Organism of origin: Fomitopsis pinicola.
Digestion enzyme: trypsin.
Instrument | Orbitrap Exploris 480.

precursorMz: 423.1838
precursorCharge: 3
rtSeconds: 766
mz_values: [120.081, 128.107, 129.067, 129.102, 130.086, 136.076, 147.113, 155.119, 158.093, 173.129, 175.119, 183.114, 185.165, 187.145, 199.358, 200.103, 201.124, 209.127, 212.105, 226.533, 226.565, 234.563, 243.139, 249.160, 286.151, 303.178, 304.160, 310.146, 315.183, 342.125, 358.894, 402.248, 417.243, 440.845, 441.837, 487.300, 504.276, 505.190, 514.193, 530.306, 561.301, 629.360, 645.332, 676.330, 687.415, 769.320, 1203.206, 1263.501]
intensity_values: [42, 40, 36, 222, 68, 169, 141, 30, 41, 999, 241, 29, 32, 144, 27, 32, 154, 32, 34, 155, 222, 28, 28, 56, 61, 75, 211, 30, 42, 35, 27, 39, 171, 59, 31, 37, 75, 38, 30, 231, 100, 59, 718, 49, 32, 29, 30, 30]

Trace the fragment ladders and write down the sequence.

Charge 3+ and m/z 423.1838 put the neutral mass of the precursor at 1266.530 Da.

Beginning at water plus a proton (19.018), read the y ions from the C-terminus:
y1 175.119: +156.101 = R
y2 304.160: +129.041 = E
y3 417.243: +113.083 = L/I
y4 504.276: +87.033 = S
y5 561.301: +57.025 = G
y6 676.330: +115.029 = D
Last y ion to whole peptide (MH+): 591.21 = residues left unassigned

b series from the N-terminal end, starting value H+ (1.007):
b(n) 342.125: +341.118 = residues left unassigned
b(n) 505.190: +163.065 = Y

The complement of y 676.330 lies 87.02 from b 505.190: S

Partial sequence: <gap 341.118>YSDGSLER. Each L may be isoleucine.

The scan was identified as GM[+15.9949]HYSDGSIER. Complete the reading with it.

341.118 = GM[+15.9949]H (calculated 341.116)
Calculated mass 1266.530 Da; observed 1266.530 Da.

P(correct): 99%
Peak labels: imm Y = 136.076, y(1)-NH3+ = 158.093, y(1)+ = 175.119, y(3)++ = 209.127, y(2)-H2O+ = 286.151, y(2)+ = 304.160, b(3)+ = 342.125, y(3)+ = 417.243, y(4)+ = 504.276, b(4)+ = 505.190, y(5)+ = 561.301, y(6)+ = 676.330